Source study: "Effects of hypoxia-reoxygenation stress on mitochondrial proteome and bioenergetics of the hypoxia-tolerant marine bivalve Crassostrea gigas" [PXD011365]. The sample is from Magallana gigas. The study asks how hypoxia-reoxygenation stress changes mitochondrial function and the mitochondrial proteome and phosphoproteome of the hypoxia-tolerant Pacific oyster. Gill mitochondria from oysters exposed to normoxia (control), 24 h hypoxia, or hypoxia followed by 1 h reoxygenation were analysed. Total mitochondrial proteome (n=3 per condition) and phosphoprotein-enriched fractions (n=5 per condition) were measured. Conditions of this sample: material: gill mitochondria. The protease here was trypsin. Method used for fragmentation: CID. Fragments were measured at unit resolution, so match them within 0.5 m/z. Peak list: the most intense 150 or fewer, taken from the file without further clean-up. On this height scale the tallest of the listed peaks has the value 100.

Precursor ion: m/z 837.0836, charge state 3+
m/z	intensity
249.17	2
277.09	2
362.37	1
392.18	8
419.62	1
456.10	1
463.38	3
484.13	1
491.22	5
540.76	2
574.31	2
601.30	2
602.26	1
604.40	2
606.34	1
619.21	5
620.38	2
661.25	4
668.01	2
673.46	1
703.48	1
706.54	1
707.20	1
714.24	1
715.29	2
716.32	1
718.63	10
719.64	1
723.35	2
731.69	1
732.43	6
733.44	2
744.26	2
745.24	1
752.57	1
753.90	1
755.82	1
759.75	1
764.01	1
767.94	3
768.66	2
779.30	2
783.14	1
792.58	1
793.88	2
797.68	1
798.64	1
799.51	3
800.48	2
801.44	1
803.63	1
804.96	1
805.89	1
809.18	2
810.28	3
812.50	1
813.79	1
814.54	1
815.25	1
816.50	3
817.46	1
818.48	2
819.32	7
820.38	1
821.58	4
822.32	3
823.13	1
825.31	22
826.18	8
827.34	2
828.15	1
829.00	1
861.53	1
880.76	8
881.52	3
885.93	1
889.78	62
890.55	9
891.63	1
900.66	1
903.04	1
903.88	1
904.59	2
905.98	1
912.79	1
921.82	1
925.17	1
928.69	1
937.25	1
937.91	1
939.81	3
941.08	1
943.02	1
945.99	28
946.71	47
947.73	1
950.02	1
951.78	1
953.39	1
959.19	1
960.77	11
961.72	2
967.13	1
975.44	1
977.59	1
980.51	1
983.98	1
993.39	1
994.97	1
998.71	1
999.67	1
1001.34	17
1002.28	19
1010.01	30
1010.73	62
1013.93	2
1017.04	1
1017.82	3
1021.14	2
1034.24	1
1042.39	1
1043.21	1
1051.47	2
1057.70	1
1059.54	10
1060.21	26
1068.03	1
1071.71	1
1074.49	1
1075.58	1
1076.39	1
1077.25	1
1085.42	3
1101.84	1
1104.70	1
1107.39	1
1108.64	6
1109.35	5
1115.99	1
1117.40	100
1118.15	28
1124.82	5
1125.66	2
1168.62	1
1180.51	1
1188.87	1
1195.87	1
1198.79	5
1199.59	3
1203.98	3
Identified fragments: 604.40 (y9++) | 718.63 (y11++ +DL) | 767.94 (y12++ +V) | 825.31 (y13++ +N) | 889.78 (y14++ +E) | 945.99 (y15++ +I) | 1010.01 (y16++ +Q) | 1059.54 (y17++ +V) | 1117.40 (y18++ +D) | 1198.79 (y19++ +Y) | 277.09 (b2 +LY) | 392.18 (b3 +D) | 491.22 (b4 +V) | 619.21 (b5 +Q) | 732.43 (b6 +I) | 819.32 (y6-H2O) | 249.17 (a2) | 880.76 (y14-H2O++ or y14-NH3++) | 1001.34 (y16-H2O++ or y16-NH3++) | 620.38 (b5 M+1) | 733.44 (b6 M+1) | 820.38 (y6-H2O M+1)
Possible identities:
- LYDVQIENVDLQLENNYRDR (prob. 0.99)
Mods: none; Precursor mass error: +1.8 ppm; Bond coverage: 10 of 19; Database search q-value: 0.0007; Neutral mass: 2508.229 Da; Order taken from the database: D10-L11, Q12-R20